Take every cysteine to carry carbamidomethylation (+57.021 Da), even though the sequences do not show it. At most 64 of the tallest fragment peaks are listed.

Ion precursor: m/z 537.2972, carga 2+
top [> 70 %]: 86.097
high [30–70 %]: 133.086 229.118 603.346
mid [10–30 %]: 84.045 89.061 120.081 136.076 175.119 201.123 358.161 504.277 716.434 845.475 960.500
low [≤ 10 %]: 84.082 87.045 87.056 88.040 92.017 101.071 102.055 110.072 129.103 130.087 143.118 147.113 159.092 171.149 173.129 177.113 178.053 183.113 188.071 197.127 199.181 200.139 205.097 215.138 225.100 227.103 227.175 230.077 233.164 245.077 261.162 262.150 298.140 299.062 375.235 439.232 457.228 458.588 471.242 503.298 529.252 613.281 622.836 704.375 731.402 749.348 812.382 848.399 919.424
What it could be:
  IDEIVEISR (secure, 99%)
Elemental formula: C46H80N12O17
Error: +3.2 ppm
Bonds covered: 8 of 8
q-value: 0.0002
Source protein: Fatty aldehyde dehydrogenase HFD1 (HFD1, Q04458)
Residues: 17-25
Protein's organism: Saccharomyces cerevisiae
Precursor neutral mass: 1072.580 Da
Order taken from the database: none
Identified fragments:
* 84.045 = immonium E-H2O
* 86.097 = immonium L/I
* 88.040 = immonium D
* 102.055 = immonium E
* 175.119 = y1+
* 201.123 = a2+
* 229.118 = b2+
* 245.077 = internal-DE
* 262.150 = y2+
* 358.161 = b3+
* 375.235 = y3+
* 457.228 = internal-DEIV
* 471.242 = b4+
* 504.277 = y4+
* 603.346 = y5+
* 716.434 = y6+
* 845.475 = y7+
* 960.500 = y8+

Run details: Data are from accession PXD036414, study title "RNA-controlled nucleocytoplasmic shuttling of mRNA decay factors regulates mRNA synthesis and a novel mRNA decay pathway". The sample was sourced from Saccharomyces cerevisiae. The study asks how nucleocytoplasmic shuttling of the yeast mRNA decay factor Xrn1, imported by the karyopherin Kap120 through two nuclear localization sequences, controls mRNA synthesis and decay. Proteomics runs profile the interactome of FLAG-tagged Xrn1 purified from yeast. Sample conditions: treatment: anti-FLAG pull-down (bait Xrn1-FLAG); extract: SDS-PAGE in-gel tryptic digest. Digestion of the proteins employed trypsin. Acquisition: HCD on Q Exactive.